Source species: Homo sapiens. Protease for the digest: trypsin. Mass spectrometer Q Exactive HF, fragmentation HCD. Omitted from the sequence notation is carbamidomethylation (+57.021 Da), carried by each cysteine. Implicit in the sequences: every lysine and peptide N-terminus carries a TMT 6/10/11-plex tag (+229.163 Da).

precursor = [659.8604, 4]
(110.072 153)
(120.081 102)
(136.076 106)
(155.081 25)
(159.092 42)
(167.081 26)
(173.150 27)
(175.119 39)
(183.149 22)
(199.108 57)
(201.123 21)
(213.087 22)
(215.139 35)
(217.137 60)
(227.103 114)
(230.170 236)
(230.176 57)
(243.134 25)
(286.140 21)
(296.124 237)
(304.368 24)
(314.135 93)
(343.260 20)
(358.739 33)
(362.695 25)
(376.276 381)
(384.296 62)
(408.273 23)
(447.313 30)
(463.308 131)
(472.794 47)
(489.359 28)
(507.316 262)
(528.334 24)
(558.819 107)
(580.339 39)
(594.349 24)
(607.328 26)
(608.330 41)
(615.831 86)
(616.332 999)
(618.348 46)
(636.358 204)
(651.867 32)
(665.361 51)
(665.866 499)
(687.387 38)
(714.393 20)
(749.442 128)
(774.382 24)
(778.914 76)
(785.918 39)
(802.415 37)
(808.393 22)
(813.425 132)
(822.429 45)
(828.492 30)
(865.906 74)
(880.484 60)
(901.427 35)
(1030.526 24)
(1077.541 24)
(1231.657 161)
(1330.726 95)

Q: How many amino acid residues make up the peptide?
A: Residue count: 17.

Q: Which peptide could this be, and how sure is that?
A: KEVEGDDVPESIMLEMK
Conf.: 99%

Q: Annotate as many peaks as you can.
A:
616.332 → b7++
665.866 → b8++
376.276 → y1
507.316 → y2
296.124 → internal PES-H2O
230.170 → tag ion
636.358 → y3
1231.657 → b7
813.425 → b11-H2O++
749.442 → y4
227.103 → internal PE
558.819 → b6++
1330.726 → b8
314.135 → internal PES
778.914 → b10++
880.484 → y5
199.108 → internal PE-CO
472.794 → b4++
618.348 → y3-H2O
822.429 → b11++
215.139 → internal LE-CO
358.739 → b2++
607.328 → b7-H2O++
243.134 → internal LE
408.273 → b3++
286.140 → internal VEG
201.123 → internal SI
714.393 → b9++

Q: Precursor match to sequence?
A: We calculate m/z 659.8587, so the error is +2.6 ppm.

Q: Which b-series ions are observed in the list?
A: b2, b3, b4, b6, b7, b8, b9, b10 and b11.

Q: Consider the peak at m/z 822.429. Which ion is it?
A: The peak at m/z 822.429 is assigned to b11++, which represents the first 11 residues (KEVEGDDVPES), charge 2+.

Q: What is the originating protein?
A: Heterogeneous nuclear ribonucleoprotein U-like protein 2 (HNRNPUL2, Q1KMD3), residues 577 to 593.